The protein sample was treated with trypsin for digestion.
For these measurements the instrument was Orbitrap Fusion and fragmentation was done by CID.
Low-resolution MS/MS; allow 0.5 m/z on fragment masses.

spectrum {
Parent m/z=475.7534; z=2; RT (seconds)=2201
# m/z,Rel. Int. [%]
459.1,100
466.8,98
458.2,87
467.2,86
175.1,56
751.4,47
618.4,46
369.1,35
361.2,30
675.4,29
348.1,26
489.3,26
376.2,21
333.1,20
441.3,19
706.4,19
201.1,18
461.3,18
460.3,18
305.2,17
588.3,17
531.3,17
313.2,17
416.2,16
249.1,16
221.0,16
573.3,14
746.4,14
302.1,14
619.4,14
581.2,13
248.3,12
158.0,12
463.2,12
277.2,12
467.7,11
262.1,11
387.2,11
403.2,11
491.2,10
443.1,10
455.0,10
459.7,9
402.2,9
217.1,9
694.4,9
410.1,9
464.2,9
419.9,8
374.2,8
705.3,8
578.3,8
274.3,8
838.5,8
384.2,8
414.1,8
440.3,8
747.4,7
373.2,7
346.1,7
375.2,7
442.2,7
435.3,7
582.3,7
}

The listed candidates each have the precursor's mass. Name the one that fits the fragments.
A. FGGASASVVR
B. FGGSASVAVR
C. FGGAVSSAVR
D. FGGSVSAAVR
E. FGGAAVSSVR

A
How many b and y ions match? 13 for A, 8 for B, 7 for C, 7 for D and 8 for E.

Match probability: 99%
Annotated peaks: {"y1": 175.1, "b3": 262.1, "y2": 274.3, "a4": 305.2, "b4": 333.1, "y3": 373.2, "b5-H2O": 402.2, "y4": 460.3, "prec-H2O 2+": 466.8, "b6": 491.2, "y5": 531.3, "b7": 578.3, "y6": 618.4, "y6 isotope": 619.4, "y8": 746.4, "y8 isotope": 747.4}